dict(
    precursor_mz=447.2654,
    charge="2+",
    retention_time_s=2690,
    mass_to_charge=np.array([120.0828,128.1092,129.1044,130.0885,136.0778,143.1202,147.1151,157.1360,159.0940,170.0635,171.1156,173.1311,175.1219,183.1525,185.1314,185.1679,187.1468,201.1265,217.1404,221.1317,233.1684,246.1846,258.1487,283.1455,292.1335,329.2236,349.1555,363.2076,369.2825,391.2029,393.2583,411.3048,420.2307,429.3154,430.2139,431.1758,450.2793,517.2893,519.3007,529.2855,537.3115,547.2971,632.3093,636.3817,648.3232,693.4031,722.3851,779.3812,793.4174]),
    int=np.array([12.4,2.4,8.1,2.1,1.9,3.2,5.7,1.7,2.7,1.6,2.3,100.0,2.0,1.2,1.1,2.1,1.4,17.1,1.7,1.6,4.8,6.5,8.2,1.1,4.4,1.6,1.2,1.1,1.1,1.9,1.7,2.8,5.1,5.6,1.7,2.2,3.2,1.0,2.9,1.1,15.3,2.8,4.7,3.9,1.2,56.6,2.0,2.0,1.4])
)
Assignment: SLGVSGFVK (confident)
Mods: none; Precursor mass error: +16.1 ppm; Bond coverage: 7 of 8; Organism: Brochothrix thermosphacta; Observed mass: 892.516 Da; Stretches of unproven order: S1-L2
Assigned peaks: 147.1151 [y1] | 246.1846 [y2] | 393.2583 [y3] | 450.2793 [y4] | 537.3115 [y5] | 636.3817 [y6] | 693.4031 [y7] | 201.1265 [b2] | 258.1487 [b3] | 129.1044 [y1-H2O] | 130.0885 [y1-NH3] | 519.3007 [y5-H2O] | 173.1311 [a2] | 143.1202 [int(LG-CO)] | 171.1156 [int(LG)] | 292.1335 [int(SGF)] | 391.2029 [int(VSGF)] | 120.0828 [immonium F]

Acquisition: Conditions of this sample: material: bacterial cells; medium: meat simulation medium; time: exponential growth phase. The peptides come from proteins digested with trypsin. The spectra come from Q Exactive HF-X, and fragmentation was by HCD.